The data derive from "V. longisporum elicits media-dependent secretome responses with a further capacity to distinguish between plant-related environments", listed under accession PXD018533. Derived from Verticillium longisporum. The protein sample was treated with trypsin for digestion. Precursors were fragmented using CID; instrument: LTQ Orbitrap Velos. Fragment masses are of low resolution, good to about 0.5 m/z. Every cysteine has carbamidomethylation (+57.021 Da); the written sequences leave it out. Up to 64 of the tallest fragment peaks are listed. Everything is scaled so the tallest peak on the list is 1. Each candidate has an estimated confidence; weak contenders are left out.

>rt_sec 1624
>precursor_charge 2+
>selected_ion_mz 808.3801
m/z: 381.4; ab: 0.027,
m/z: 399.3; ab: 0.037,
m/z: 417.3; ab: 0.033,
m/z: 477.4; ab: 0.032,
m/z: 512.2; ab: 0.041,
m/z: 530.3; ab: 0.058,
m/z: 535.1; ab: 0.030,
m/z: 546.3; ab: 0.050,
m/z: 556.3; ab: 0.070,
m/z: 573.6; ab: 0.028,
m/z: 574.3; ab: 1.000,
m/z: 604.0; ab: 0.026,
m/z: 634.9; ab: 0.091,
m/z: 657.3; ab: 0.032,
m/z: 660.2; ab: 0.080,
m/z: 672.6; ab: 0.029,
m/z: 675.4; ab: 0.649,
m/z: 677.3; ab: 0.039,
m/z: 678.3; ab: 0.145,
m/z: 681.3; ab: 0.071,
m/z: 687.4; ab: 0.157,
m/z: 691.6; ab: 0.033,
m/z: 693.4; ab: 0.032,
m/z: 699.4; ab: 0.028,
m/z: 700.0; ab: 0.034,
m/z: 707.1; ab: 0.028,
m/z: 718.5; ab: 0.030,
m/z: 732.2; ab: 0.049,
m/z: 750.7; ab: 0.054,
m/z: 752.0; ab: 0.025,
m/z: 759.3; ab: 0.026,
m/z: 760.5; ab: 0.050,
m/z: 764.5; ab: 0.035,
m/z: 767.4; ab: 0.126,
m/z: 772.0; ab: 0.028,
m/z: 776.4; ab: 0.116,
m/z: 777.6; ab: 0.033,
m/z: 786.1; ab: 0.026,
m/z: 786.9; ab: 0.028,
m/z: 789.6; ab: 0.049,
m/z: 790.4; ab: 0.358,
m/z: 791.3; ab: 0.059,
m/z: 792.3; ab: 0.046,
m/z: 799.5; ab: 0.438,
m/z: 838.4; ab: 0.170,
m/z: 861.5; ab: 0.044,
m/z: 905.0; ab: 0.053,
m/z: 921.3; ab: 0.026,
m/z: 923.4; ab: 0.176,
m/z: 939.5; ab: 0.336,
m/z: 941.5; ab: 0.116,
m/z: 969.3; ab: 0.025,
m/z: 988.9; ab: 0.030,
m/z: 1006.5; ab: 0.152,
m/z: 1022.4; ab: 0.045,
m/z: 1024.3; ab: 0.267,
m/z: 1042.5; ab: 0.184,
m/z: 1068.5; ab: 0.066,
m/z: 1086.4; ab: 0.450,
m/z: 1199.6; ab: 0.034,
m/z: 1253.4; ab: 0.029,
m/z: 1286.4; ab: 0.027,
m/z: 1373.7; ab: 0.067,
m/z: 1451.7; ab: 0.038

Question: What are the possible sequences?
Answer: IESSIM[+15.9949]TYTPGGSEK (99%)

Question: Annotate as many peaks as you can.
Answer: 574.3 (y6), 675.4 (y7), 1086.4 (y10), 799.5 (precursor-H2O(2+)), 939.5 (y9), 1042.5 (b9), 923.4 (b8-H2O), 838.4 (y8), 687.4 (y13(2+)), 678.3 (y13-H2O(2+)), 941.5 (b8), 634.9 (y12-H2O(2+)), 556.3 (y6-H2O), 1373.7 (y13), 1068.5 (y10-H2O), 530.3 (b5), 760.5 (b7-H2O), 677.3 (b6), 1451.7 (b14-H2O), 399.3 (b4-H2O), 1199.6 (y11), 417.3 (b4), 657.3 (y7-H2O), 477.4 (y5), 1253.4 (b12), 752.0 (y14(2+))

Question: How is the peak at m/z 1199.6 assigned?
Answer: What appears at m/z 1199.6 is y11, namely the last 11 residues (IMTYTPGGSEK), charge 1+.

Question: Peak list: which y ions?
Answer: y5, y6, y7, y8, y9, y10, y11, y13 and y14.

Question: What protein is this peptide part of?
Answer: Peptide hydrolase (HYQ45_009475, A0A8I2ZKD7), residues 106 to 120; it is shared, with other genes numbering 5.

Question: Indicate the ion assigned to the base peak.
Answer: The ion observed at m/z 574.3 is y6. It represents the last 6 residues (PGGSEK), charge 1+.